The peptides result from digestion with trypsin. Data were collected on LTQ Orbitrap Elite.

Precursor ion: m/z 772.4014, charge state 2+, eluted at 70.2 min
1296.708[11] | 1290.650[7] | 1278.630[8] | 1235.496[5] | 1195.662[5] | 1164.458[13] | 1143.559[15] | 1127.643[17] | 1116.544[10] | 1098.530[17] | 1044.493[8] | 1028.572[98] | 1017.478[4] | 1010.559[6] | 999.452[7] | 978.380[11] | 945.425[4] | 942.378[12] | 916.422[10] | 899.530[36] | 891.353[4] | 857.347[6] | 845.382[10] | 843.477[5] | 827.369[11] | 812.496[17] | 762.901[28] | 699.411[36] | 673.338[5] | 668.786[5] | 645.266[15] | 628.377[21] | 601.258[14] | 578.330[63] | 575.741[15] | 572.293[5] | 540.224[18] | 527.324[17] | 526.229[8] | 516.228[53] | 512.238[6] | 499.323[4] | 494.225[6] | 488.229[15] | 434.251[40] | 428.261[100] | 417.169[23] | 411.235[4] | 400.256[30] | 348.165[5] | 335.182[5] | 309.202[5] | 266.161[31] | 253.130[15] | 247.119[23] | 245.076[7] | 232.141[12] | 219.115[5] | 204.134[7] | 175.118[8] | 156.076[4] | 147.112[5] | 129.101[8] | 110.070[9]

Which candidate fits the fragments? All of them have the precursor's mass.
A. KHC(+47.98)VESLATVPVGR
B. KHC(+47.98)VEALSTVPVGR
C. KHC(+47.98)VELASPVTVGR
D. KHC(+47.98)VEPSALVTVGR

Selected: A, KHC(+47.98)VESLATVPVGR.

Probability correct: 90%
What each peak is:
175.118  y1
232.141  y2
428.261  y4
527.324  y5
628.377  y6
699.411  y7
812.496  y8
899.530  y9
1028.572  y10
1127.643  y11
1278.630  y12
266.161  b2
516.228  b4
645.266  b5
845.382  b7
916.422  b8
1017.478  b9
1116.544  b10
411.235  y4-NH3
1010.559  y10-H2O
827.369  b7-H2O
999.452  b9-H2O
1098.530  b10-H2O
488.229  a4
110.070  imm H